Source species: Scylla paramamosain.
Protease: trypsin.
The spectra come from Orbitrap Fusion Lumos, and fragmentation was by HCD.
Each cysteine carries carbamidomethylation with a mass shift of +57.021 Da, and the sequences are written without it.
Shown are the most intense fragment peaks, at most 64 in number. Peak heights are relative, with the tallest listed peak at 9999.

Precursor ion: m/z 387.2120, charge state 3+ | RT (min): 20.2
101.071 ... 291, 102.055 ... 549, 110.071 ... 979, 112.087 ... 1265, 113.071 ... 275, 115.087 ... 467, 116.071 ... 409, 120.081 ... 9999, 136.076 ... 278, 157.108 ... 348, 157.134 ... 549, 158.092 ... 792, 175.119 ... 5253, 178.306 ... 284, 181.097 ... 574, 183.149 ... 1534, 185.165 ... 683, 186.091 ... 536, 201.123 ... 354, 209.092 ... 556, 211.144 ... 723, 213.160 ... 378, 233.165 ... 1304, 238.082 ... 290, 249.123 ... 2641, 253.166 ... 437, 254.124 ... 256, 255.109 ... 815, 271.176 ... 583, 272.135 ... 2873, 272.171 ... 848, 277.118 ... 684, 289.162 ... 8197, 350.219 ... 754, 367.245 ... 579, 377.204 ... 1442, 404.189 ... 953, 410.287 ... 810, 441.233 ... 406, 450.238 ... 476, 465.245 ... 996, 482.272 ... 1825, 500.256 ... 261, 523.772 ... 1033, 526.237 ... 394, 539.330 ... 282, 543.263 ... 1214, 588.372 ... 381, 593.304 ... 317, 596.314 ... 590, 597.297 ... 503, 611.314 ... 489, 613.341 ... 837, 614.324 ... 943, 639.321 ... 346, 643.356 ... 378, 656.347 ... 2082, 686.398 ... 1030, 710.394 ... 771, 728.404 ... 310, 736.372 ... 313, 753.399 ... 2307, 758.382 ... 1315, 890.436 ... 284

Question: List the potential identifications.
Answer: IFEPLRDNR (confidence 99%)

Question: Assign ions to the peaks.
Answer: 102.055 = Imm-E, 112.087 = Imm-R-NH3, 120.081 = Imm-F, 157.108 = y1-H2O, 158.092 = y1-NH3, 175.119 = y1, 183.149 = internal PL-CO, 211.144 = internal PL, 233.165 = a2, 249.123 = internal FE-CO, 272.135 = y2-NH3, 277.118 = internal FE, 289.162 = y2, 367.245 = internal PLR, 377.204 = y6-NH3(2+), 404.189 = y3, 441.233 = y7-H2O(2+), 450.238 = y7(2+), 482.272 = internal PLRD, 523.772 = y8(2+), 543.263 = y4-NH3, 596.314 = internal PLRDN, 656.347 = y5-NH3, 753.399 = y6-NH3

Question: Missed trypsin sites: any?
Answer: The count is 1, after R6.

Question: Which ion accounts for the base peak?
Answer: The ion Imm-F accounts for m/z 120.081: the immonium ion of phenylalanine.

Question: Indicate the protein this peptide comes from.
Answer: Cryptocyanin (O3P69_003801, A0AAW0UGX5), residues 45 to 53 (not unique: other genes encoding it, 6).

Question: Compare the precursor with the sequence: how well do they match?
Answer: Referenced to the computed m/z of 387.2121, the error is -0.3 ppm.